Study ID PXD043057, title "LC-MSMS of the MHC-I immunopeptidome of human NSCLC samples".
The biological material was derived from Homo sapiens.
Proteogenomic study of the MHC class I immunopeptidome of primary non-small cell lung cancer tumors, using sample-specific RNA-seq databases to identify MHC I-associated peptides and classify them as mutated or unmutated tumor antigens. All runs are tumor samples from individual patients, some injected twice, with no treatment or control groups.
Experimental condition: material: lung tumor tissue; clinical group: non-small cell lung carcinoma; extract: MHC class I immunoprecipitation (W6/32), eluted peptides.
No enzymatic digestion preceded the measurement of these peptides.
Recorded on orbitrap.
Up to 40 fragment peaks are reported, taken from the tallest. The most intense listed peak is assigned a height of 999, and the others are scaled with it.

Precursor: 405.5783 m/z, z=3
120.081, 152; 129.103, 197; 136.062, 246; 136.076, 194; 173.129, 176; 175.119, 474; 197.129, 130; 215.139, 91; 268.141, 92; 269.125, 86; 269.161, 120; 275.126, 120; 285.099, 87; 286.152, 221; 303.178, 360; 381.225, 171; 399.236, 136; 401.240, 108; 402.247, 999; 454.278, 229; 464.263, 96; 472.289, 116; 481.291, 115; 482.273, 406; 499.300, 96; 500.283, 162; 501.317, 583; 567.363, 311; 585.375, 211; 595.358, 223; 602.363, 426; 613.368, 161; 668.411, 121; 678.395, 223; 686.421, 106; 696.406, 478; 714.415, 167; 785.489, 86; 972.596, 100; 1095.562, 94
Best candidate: EIRTITVVQR (prob. 99%)
Modifications: none
Elemental formula: C52H95N17O16
Monoisotopic mass: 1213.7143 Da
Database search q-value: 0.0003
From protein: Pre-mRNA-splicing factor RBM22 (RBM22, Q9NW64)
Position in protein: 257-266
Protein's organism: Homo sapiens
Neutral mass: 1213.713 Da
Order taken from the database: E1-I2
Explained peaks: y1 175.119; a2 215.139; y2-NH3 286.152; y2 303.178; b3-H2O 381.225; b3 399.236; y3 402.247; a4 472.289; b4-H2O 482.273; b4 500.283; y4 501.317; a5 585.375; b5-H2O 595.358; y5 602.363; b5 613.368; a6 686.421; b6-H2O 696.406; b6 714.415; y8 972.596